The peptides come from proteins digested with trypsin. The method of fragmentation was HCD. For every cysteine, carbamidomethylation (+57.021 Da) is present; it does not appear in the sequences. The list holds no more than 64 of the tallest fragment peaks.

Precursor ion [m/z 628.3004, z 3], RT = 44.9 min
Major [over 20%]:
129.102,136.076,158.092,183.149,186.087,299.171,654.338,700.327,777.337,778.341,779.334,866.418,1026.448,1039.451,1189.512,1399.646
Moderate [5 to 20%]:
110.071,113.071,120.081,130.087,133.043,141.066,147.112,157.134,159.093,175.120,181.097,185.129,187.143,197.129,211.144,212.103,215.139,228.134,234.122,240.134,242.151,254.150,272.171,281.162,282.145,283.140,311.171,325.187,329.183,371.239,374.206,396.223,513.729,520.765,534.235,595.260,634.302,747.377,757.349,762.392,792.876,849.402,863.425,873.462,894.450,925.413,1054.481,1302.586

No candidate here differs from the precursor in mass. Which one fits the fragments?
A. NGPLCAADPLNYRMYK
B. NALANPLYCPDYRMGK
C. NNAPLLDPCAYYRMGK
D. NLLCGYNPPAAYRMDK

The answer is B. Matched b and y ion counts: 1 for A, 14 for B, 2 for C and 2 for D.

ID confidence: 99%
Assignments:
700.327: y11(2+)
866.418: y7
1189.512: y9
1026.448: y8
158.092: a2
186.087: b2
299.171: b3
654.338: y5
129.102: y1-H2O
136.076: imm Y
183.149: int(PL-CO)
1399.646: y11
211.144: int(PL)
757.349: y12(2+)
133.043: imm C(cam)
374.206: int(PLY)
147.112: y1
1302.586: y10
325.187: int(NPL)
849.402: y14(2+)
396.223: int(LANP)
157.134: int(AL-CO)
595.260: y9(2+)
130.087: y1-NH3
282.145: b3-NH3
534.235: int(PLYC)
513.729: y8(2+)
185.129: int(AL)
283.140: int(ANP)
212.103: int(NP)
281.162: b3-H2O